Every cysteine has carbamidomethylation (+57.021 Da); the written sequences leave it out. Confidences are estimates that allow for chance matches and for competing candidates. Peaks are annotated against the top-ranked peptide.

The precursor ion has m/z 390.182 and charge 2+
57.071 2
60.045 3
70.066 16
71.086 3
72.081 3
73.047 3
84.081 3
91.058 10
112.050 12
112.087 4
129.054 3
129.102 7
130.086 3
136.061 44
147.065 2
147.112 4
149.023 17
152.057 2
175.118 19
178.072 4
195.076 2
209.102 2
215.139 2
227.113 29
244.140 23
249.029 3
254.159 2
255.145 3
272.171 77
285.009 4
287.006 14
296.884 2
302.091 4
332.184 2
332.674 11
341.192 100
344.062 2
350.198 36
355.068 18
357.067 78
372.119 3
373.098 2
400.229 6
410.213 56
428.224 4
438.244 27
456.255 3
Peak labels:
227.11  b2-NH3
244.14  b2
175.12  y1
112.09  imm(R-NH3)
60.05  a1
Top candidate: SRSCGGR
Probability: 0.80
Precursor neutral mass: 778.349 Da

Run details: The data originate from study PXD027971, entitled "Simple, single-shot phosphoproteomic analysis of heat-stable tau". The study's record names Macaca mulatta and Rattus norvegicus. Experimental condition: material: dorsolateral prefrontal cortex; time: 19.5 years of age; age group: aged, low tau phosphorylation; extract: heat-stable fraction, TiO2 phosphopeptide enrichment. Proteins were subjected to digestion with trypsin. Acquisition instrument: Q Exactive.